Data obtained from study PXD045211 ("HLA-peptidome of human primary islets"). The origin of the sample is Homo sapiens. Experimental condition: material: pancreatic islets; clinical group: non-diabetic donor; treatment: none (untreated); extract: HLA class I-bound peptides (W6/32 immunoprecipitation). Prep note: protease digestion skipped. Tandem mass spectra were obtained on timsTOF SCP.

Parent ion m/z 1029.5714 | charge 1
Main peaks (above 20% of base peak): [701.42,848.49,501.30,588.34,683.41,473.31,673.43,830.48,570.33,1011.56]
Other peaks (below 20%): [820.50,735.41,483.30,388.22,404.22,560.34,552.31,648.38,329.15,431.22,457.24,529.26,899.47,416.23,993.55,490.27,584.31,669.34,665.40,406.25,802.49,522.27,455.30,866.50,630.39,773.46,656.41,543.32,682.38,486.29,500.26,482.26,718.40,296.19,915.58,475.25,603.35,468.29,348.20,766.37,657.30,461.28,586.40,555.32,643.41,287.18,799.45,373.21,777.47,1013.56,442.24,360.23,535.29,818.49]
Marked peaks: 329.15: y2 +FY | 442.24: y3 +L | 529.26: y4 +S | 388.22: b4 | 501.30: b5 +I | 588.34: b6 +S | 701.42: b7 +L | 848.49: b8 +F | 483.30: b5-18 | 570.33: b6-18 | 683.41: b7-18 | 830.48: b8-18 | 360.23: a4 | 473.31: a5 | 560.34: a6 | 673.43: a7 | 820.50: a8 | 1011.56: precursor-18 | 348.20: int SLF | 373.21: int STAI | 461.28: int ISLF
Ranked matches:
1. KSTAISLFY 0.99
Precursor error: +9.6 ppm
Explained intensity: 72%
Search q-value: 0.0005
Protein: Elongation factor 2 (EEF2, P13639)
Organism: Homo sapiens
Order not shown by the fragments: K1-A4